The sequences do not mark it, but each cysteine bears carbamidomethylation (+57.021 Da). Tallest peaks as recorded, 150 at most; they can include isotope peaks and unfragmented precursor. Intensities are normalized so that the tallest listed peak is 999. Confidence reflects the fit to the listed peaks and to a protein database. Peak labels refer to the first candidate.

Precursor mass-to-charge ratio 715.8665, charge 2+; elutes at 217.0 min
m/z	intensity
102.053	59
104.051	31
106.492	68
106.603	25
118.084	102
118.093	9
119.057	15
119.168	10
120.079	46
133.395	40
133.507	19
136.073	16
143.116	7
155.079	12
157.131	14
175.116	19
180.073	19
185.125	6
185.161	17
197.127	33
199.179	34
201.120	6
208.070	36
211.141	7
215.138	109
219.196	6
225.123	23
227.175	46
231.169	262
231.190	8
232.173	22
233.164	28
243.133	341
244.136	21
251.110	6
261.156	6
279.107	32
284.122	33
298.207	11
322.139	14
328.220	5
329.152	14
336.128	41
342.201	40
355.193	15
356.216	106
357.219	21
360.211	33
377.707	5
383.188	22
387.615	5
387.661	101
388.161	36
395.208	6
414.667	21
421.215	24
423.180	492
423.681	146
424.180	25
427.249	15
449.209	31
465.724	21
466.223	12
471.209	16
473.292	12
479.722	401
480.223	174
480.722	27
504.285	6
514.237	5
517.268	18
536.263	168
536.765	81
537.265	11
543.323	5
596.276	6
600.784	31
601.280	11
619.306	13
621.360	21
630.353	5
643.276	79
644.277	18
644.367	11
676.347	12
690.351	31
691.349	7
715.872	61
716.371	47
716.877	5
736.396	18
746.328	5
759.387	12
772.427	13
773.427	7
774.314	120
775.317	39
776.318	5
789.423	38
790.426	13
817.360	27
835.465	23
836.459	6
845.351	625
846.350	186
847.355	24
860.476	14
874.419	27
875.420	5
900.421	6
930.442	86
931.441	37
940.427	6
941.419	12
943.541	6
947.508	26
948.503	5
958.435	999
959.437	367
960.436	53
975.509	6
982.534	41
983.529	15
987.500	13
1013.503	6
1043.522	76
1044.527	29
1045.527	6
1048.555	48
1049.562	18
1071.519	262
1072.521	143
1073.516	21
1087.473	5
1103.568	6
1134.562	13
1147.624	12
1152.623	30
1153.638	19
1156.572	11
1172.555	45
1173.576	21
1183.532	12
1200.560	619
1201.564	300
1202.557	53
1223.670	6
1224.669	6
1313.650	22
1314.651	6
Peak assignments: imm(E) = 102.053, imm(M) = 104.051, y1 = 118.084, AI-CO internal = 157.131, AI internal = 185.125, II-CO internal = 199.179, IE-CO internal = 215.138, IE-H2O internal = 225.123, II internal = 227.175, y2 = 231.169, y2 M+1 = 232.173, IE internal = 243.133, IE internal M+1 = 244.136, b6++ = 322.139, b3 = 329.152, y3-H2O = 342.201, IIE internal = 356.216, IIE internal M+1 = 357.219, y3 = 360.211, b7++ = 387.661, b7++ M+1 = 388.161, b8-NH3++ = 414.667, b8++ = 423.180, b8++ M+1 = 423.681, b8++ M+2 = 424.180, b9-NH3++ = 471.209, y4 = 473.292, b9++ = 479.722, b9++ M+1 = 480.223, b9++ M+2 = 480.722, b5 = 514.237, b10++ = 536.263, b10++ M+1 = 536.765, b10++ M+2 = 537.265, b11++ = 600.784, b11++ M+1 = 601.280, b6 = 643.276, b6 M+1 = 644.277, b7 = 774.314, b7 M+1 = 775.317, b7 M+2 = 776.318, a8 = 817.360, b8 = 845.351, b8 M+1 = 846.350, b8 M+2 = 847.355, a9 = 930.442, a9 M+1 = 931.441, b9-H2O = 940.427, b9 = 958.435, b9 M+1 = 959.437, b9 M+2 = 960.436, a10 = 1043.522, a10 M+1 = 1044.527, a10 M+2 = 1045.527, b10 = 1071.519, b10 M+1 = 1072.521, b10 M+2 = 1073.516, b11-NH3 = 1183.532, b11 = 1200.560, b11 M+1 = 1201.564, b11 M+2 = 1202.557, b12 = 1313.650, b12 M+1 = 1314.651
Suggested sequence: RGDNAEMAIIELV
Match probability: 99%
Modified residues: none; Elemental formula: C60H103N17O21S; Precursor mass error: -3.5 ppm; Explained intensity: 83%; Bonds covered: 9 of 12; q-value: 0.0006; Precursor neutral mass: 1429.718 Da; Stretches of unproven order: R1-D3, N4-A5

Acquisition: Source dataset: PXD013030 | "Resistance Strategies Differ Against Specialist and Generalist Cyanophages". Conditions of this sample: organism: Synechococcus; treatment: cyanophage infection. Protease: trypsin. Mass spectrometer Q Exactive, fragmentation HCD.